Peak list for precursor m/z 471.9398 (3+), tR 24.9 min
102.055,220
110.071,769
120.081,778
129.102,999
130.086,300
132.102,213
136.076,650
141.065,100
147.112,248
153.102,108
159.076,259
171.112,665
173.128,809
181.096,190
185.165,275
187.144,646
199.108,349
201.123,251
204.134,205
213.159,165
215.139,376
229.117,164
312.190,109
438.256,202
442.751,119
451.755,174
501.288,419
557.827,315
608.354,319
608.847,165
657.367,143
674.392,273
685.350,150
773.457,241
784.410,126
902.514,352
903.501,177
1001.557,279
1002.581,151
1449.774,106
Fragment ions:
ion	m/z
y1	147.112
y2	204.134
y6	674.392
y7	773.457
y8	902.514
y8^2+	451.755
y9	1001.557
y9^2+	501.288
y10^2+	557.827
y11^2+	608.354
y12^3+	438.256
b2	199.108
y1-18	129.102
y1-17	130.086
y6-17	657.367
y8-18^2+	442.751
b2-18	181.096
a2	171.112
internal PTL	312.190
imm E	102.055
Ranked matches: {"TPTLVEVSRNLGK": "99%"}
Modified residues: none; Molecular formula: C61H108N18O20; Monoisotopic mass: 1412.7987 Da; Error: -0.8 ppm; Bond coverage: 9 of 12; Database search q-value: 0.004; Organism: Homo sapiens; Measured neutral mass: 1412.798 Da; Residues the ladder does not order: S8-L11

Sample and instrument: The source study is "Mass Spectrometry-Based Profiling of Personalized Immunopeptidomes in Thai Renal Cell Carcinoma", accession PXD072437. The biological source of the sample is Homo sapiens. Tissue pulverised and lysed; HLA class I complexes immunopurified with W6/32 antibody on Protein G; peptides eluted in 10% acetic acid; offline RP-HPLC into 11 pooled fractions; nano LC-MS/MS on Q Exactive, label-free. Recorded for this sample: material: kidney tumour tissue; clinical group: renal cell carcinoma; extract: HLA class I immunopeptides (W6/32 immunoprecipitation); fraction: 4. The analysis was done without digesting the sample with a protease. These spectra were measured on Q Exactive HF.